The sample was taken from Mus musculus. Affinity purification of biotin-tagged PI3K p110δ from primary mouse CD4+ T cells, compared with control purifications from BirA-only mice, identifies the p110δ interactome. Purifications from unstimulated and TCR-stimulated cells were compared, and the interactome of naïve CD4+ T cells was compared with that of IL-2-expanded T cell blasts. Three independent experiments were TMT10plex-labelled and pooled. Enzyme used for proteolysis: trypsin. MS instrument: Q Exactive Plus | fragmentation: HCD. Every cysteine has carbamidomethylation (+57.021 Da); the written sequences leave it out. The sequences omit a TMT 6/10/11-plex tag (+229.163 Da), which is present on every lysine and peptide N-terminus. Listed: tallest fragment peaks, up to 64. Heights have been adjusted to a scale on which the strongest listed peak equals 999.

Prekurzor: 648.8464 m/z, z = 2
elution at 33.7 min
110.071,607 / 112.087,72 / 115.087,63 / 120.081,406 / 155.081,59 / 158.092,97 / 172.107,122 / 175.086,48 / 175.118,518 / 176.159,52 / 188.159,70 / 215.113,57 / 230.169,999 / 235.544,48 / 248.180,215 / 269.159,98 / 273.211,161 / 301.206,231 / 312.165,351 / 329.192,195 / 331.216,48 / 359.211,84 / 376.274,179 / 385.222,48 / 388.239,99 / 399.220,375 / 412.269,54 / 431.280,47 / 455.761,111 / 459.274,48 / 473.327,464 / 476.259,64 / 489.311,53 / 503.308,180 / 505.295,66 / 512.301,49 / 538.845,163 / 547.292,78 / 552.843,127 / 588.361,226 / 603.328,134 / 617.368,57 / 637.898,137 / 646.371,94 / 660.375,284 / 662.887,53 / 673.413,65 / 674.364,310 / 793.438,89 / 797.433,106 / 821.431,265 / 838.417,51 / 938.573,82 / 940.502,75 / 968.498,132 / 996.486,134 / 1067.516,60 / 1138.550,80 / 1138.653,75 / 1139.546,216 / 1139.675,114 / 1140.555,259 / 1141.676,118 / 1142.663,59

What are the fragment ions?
y1 = 175.12; y3 = 329.19; y4 = 476.26; y5++ = 312.17; y8 = 838.42; y10 = 996.49; b1 = 301.21; b2 = 388.24; b3 = 459.27; b5 = 603.33; b6 = 674.36; b7 = 821.43; b8 = 968.50; y1-NH3 = 158.09; y2-NH3 = 215.11; a1 = 273.21; a3 = 431.28; a6 = 646.37; a7 = 793.44; a8 = 940.50; Imm-R-NH3 = 112.09; Imm-F = 120.08; intact tag = 230.17

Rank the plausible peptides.
ASAGSAFFPGR - firm, 99%

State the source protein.
Phenylalanine--tRNA ligase beta subunit (Farsb, Q9WUA2), residues 537 to 547.

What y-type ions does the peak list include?
y1, y3, y4, y5, y8 and y10.

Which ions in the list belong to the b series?
b1, b2, b3, b5, b6, b7 and b8.

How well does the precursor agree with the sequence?
The calculated m/z comes out at 648.8485, for an error of -3.3 ppm.